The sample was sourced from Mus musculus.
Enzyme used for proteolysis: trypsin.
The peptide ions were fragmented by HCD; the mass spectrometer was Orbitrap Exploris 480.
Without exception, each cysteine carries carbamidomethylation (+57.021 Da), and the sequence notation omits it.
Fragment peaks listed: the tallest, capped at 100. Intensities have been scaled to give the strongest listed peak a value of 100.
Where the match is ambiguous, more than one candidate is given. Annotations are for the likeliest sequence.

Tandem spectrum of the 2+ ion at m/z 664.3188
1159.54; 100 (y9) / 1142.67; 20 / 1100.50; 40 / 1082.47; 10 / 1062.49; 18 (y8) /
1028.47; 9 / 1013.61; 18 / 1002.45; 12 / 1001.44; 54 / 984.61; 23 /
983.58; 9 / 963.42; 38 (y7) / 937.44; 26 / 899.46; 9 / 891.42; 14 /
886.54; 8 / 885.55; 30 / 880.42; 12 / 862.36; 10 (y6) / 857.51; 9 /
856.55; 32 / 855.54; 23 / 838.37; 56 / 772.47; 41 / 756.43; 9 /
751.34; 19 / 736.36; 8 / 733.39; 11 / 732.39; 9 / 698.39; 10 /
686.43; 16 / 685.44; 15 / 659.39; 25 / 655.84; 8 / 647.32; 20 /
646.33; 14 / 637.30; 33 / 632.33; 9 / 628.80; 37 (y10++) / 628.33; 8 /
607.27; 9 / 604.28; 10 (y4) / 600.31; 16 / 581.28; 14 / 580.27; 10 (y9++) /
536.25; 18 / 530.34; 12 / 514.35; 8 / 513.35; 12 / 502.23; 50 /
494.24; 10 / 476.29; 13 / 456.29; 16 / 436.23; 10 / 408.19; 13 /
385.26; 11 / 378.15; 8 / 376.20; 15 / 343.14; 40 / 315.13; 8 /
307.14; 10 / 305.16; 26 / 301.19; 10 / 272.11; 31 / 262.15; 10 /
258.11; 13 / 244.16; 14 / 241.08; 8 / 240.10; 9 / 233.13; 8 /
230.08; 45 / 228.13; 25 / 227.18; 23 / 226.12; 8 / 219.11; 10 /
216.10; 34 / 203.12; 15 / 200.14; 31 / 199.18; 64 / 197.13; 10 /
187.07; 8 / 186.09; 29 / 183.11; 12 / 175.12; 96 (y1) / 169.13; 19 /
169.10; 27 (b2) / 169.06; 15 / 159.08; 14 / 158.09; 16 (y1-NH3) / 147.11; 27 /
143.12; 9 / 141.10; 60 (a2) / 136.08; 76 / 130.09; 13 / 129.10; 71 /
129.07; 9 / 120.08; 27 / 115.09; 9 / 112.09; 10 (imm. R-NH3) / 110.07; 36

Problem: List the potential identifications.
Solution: {"APPVTEEEWNR": "99%"}
Probably co-isolated: TGGLYSCDITSR (2+, m/z 665.31): b2 159.08, b3 216.10, y2 262.15, y6 751.34, y7 838.37, y8 1001.44